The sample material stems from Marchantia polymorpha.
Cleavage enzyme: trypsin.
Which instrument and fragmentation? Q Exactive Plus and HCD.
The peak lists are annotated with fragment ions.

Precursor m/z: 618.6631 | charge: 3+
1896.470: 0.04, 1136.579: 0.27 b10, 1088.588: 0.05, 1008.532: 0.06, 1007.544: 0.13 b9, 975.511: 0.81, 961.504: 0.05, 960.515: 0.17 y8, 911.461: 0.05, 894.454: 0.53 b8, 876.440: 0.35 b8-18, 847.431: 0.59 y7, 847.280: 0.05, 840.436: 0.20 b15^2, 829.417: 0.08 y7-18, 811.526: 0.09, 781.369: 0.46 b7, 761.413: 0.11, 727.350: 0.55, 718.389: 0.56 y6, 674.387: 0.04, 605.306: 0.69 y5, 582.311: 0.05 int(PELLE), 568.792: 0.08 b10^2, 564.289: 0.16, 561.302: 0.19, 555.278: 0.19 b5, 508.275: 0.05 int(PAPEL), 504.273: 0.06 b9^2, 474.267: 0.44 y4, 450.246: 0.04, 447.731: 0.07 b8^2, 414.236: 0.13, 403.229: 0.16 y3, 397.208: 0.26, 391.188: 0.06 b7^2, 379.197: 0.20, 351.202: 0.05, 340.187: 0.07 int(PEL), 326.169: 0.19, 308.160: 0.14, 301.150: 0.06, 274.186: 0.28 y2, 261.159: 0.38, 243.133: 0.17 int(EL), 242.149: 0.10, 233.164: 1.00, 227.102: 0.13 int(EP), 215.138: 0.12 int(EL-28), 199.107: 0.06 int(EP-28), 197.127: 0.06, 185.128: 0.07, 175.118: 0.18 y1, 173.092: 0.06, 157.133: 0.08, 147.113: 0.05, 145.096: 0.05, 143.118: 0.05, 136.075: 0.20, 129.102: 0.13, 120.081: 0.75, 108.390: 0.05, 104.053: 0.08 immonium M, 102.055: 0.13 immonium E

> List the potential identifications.
KEEPAPELLEIMAEVR
Estimated confidence: confident

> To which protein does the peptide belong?
3-hydroxyacyl-CoA dehydrogenase (Mp_5g06190, A0AAF6BFH7), residues 590 to 605.